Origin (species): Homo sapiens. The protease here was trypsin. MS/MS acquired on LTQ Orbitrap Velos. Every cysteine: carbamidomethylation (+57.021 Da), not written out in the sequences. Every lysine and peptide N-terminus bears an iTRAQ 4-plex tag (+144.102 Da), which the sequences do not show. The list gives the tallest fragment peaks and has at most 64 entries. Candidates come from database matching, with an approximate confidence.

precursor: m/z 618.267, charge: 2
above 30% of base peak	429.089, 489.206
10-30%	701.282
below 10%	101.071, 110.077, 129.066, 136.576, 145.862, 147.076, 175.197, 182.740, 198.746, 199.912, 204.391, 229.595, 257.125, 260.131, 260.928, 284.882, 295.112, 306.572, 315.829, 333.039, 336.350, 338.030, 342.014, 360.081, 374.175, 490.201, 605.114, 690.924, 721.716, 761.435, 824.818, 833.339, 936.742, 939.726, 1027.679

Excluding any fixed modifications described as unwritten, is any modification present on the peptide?
Modifications to report: none.

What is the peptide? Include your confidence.
DNDETNQQGA
Reliability: 0.99

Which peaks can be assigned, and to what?
* 101.071 = immonium Q
* 129.066 = y2-H2O
* 147.076 = y2
* 257.125 = y3-H2O
* 374.175 = b2
* 489.206 = b3
* 701.282 = b5-H2O
* 833.339 = b6

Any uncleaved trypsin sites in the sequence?
Missed cleavages: none.

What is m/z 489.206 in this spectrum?
The peak at m/z 489.206 belongs to b3, i.e. the first 3 residues (DND), charge 1+.